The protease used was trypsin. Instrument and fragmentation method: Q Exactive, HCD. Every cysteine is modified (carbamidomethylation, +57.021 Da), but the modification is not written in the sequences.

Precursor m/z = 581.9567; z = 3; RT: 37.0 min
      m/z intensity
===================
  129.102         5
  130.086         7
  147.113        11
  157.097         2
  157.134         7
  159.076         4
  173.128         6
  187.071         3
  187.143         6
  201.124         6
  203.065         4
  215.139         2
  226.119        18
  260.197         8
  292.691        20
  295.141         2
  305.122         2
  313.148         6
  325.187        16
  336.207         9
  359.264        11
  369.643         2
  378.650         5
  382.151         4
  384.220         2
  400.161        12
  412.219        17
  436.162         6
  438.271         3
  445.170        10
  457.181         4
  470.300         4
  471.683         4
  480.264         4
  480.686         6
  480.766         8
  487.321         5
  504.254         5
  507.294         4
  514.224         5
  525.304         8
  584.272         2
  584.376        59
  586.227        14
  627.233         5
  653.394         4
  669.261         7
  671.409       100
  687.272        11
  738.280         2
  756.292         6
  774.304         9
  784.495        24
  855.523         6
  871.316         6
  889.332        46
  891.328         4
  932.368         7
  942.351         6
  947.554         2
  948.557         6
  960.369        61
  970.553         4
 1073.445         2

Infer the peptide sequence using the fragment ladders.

Neutral precursor mass: 1742.848 Da, from m/z 581.9567 at charge 3+.

y series, read from the C-terminus, beginning at water plus a proton (19.018):
y1 147.113: +128.095 = K
y2 260.197: +113.084 = L/I
y3 359.264: +99.067 = V
y4 487.321: +128.057 = Q
y5 584.376: +97.055 = P
y6 671.409: +87.033 = S
y7 784.495: +113.086 = L/I
y8 855.523: +71.028 = A
y9 970.553: +115.030 = D
MH+ - last y ion: 773.30 = a stretch of undetermined residues

b series read N-terminus first; origin at a proton (1.007):
b(n) 400.161: +399.154 = a stretch of undetermined residues
b(n) 457.181: +57.020 = G
b(n) 586.227: +129.046 = E
b(n) 687.272: +101.045 = T
b(n) 774.304: +87.032 = S
b(n) 889.332: +115.028 = D
b(n) 960.369: +71.037 = A
b(n) 1073.445: +113.076 = L/I

That gives [399.154 Da]GETSDALSPQVLK; these steps do not settle the rest. Read L as L or I.

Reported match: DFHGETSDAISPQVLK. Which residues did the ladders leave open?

DFH accounts for the 399.154 gap (calc. 399.154).
The peptide's calculated mass is 1742.848 Da.

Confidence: 0.99
Ions assigned: y1-H2O 129.10; y1-NH3 130.09; y1 147.11; int. GE-CO 159.08; int. IS-CO 173.13; int. GE 187.07; int. IS 201.12; int. SD 203.07; int. PQ 226.12; y2 260.20; y5^2 292.69; int. SPQ-H2O 295.14; int. SPQ 313.15; int. PQV 325.19; y6^2 336.21; y3 359.26; b7-H2O^2 378.65; b3-H2O 382.15; b3 400.16; int. SPQV 412.22; b8-H2O^2 436.16; int. PQVL 438.27; b8^2 445.17; b4 457.18; y4-NH3 470.30; b9-H2O^2 471.68; b9^2 480.69; y4 487.32; y5 584.38; b5 586.23; y6-H2O 653.39; b6-H2O 669.26; y6 671.41; b6 687.27; b7-H2O 756.29; b7 774.30; y7 784.50; y8 855.52; b8-H2O 871.32; b8 889.33; a9 932.37; b9-H2O 942.35; b9 960.37; y9 970.55; b10 1073.45